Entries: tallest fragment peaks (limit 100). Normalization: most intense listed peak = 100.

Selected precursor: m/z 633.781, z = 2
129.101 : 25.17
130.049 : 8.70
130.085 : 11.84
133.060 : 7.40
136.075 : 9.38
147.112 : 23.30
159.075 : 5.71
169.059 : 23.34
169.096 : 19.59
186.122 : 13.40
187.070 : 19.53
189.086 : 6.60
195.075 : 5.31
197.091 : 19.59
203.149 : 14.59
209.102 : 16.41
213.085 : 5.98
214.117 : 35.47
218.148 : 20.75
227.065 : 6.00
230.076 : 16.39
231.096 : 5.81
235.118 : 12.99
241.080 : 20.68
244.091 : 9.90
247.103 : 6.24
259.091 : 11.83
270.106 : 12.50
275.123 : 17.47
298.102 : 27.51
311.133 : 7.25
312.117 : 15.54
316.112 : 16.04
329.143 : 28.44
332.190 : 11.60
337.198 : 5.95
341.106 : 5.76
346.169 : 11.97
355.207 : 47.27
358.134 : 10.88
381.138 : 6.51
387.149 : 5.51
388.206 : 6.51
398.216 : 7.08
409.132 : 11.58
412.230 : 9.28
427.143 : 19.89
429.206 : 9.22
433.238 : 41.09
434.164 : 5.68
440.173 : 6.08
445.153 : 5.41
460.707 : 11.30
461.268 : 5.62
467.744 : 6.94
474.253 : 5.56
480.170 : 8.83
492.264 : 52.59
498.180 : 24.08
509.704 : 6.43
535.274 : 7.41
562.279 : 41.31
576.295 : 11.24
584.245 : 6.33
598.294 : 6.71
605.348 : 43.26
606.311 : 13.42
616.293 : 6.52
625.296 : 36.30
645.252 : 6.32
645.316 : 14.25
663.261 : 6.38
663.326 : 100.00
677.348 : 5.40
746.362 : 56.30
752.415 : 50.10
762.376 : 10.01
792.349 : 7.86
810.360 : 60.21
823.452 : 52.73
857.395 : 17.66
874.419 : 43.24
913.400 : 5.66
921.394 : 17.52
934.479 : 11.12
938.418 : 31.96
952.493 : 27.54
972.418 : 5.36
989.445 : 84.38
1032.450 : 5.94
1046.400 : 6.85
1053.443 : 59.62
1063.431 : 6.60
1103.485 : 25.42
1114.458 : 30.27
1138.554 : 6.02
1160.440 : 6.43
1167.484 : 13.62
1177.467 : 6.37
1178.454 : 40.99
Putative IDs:
#1 VNDQM[Oxidation]TETER[Dimethyl] - 90%
Mods: oxidation on M5 and dimethylation on R10
Elemental formula: C49H83N15O22S
Bond coverage: 9 of 9
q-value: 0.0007
Source protein: Dipeptidyl-peptidase (Fjoh_0416, A5FMW8)
Taxon: Flavobacterium johnsoniae
Precursor neutral mass: 1265.547 Da
Order not fixed by the main ion series: none
Explained peaks:
186.122 → a2
197.091 → b2-NH3
203.149 → y1
214.117 → b2
311.133 → b3-H2O
312.117 → b3-NH3
329.143 → b3
332.190 → y2
358.134 → NDQ internal
433.238 → y3
440.173 → b4-NH3
460.707 → y7-H2O^2
562.279 → y4
584.245 → y9^2
645.316 → y5-H2O
663.326 → y5
746.362 → y6-CH4SO
792.349 → y6-H2O
810.360 → y6
874.419 → y7-CH4SO
921.394 → y7-NH3
938.418 → y7
989.445 → y8-CH4SO
1046.400 → b9-H2O
1053.443 → y8
1103.485 → y9-CH4SO
1167.484 → y9

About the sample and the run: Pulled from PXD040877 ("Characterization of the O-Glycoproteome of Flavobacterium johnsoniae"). The analysed material came from Flavobacterium johnsoniae UW101. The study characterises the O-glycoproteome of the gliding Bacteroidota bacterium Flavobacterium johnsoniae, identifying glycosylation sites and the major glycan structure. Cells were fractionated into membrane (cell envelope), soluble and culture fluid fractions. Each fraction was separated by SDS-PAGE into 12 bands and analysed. The sample: strain: UW101; material: soluble fraction; extract: SDS-PAGE gel bands, trypsin digest. Digestion of the proteins employed trypsin. The data come from Orbitrap Fusion Lumos.